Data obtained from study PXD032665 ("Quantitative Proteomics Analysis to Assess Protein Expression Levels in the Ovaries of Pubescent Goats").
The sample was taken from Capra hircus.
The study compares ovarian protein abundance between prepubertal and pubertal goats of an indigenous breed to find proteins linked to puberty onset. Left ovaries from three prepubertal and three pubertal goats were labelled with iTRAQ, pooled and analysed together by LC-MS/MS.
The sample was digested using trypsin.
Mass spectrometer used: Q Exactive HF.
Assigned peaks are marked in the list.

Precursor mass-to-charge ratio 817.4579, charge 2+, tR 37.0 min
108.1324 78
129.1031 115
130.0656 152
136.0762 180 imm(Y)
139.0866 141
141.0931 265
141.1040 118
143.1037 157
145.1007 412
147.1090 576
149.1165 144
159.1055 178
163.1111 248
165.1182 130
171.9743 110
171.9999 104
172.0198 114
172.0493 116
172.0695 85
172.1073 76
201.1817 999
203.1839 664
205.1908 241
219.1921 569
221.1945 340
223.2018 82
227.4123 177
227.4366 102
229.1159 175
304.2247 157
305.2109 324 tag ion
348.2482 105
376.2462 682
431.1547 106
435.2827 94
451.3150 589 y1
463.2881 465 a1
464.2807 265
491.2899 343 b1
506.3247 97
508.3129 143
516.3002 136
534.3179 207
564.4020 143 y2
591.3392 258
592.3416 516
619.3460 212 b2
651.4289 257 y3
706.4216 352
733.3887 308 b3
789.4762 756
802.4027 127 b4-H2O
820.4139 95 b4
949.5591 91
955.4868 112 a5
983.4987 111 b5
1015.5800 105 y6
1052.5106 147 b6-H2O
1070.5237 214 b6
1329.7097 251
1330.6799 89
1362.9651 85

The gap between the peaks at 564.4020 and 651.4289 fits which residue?
Gap of 87.0269 observed, consistent with residue mass 87.0320 for serine (S).

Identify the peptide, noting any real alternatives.
(+304.21)-WQNSYSIK(+304.21)
Probability: 0.99
Next best: -